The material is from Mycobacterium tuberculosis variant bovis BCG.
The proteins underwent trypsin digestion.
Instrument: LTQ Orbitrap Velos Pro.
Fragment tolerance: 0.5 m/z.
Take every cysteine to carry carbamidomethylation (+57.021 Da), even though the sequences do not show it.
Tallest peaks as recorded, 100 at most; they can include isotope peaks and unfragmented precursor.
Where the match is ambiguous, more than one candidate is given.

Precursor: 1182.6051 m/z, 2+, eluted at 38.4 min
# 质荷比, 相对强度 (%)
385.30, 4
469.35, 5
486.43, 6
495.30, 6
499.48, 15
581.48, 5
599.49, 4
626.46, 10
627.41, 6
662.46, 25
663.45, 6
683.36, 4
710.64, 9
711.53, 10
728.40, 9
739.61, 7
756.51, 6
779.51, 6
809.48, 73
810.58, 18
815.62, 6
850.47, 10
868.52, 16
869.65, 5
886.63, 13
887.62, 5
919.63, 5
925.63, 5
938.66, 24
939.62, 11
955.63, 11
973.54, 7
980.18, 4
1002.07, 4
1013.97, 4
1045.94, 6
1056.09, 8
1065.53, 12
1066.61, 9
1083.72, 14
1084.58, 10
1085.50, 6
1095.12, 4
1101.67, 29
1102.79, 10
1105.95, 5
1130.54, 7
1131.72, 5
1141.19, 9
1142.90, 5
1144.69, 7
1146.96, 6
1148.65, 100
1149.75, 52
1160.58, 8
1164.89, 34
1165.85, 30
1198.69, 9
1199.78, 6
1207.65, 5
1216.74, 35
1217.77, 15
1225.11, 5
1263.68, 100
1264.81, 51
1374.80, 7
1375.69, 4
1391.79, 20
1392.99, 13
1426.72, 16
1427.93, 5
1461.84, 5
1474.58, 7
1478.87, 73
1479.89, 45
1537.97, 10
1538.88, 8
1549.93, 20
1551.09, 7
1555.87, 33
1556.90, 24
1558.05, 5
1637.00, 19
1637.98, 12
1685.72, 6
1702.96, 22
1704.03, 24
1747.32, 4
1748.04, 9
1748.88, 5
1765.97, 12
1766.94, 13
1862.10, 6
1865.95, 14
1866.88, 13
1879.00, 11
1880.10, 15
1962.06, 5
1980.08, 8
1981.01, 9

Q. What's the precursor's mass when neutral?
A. 2363.196 Da, the result of (m/z minus 1.00728) times 2.

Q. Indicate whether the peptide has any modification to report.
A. No, nothing to report.

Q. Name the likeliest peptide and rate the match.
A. TGTLIIESASQDPLEFYNIPR
ID confidence: very high

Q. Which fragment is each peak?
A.
* 1148.65 = y9
* 1263.68 = y10
* 809.48 = y6
* 1478.87 = y12
* 1149.75 = y9+i
* 1264.81 = y10+i
* 1479.89 = y12+i
* 1216.74 = b12
* 1555.87 = b15
* 1101.67 = b11
* 662.46 = y5
* 938.66 = y7
* 1556.90 = b15+i
* 1704.03 = b16+i
* 1702.96 = b16
* 1391.79 = y11
* 1549.93 = y13
* 1637.00 = y14
* 810.58 = y6+i
* 1426.72 = b14
* 868.52 = b9-H2O
* 499.48 = y4
* 1217.77 = b12+i
* 1880.10 = y16+i
* 1083.72 = b11-H2O
* 1865.95 = b17
* 1866.88 = b17+i
* 1766.94 = y15+i
* 886.63 = b9
* 1765.97 = y15
* 1637.98 = y14+i
* 1879.00 = y16
* 955.63 = b10-H2O
* 939.62 = y7+i
* 1102.79 = b11+i
* 1084.58 = b11-H2O+i
* 711.53 = b7-NH3
* 1981.01 = b18+i
* 1198.69 = b12-H2O
* 710.64 = b7-H2O
* 728.40 = b7
* 1980.08 = b18
* 1374.80 = y11-NH3
* 973.54 = b10
* 1551.09 = y13+i
* 663.45 = y5+i
* 486.43 = b5
* 815.62 = b8
* 887.62 = b9+i
* 1461.84 = y12-NH3
* 581.48 = b6-H2O
* 469.35 = b5-NH3
* 869.65 = b9-H2O+i
* 1962.06 = b18-H2O
* 599.49 = b6
* 385.30 = y3
* 1375.69 = y11-NH3+i

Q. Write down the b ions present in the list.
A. b5, b6, b7, b8, b9, b10, b11, b12, b14, b15, b16, b17 and b18.

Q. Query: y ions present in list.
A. y3, y4, y5, y6, y7, y9, y10, y11, y12, y13, y14, y15 and y16.

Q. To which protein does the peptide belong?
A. Bacterial membrane flanked domain protein (A4S10_03425, A0A045GTV0), residues 129 to 149 (not unique: other genes encoding it, 1).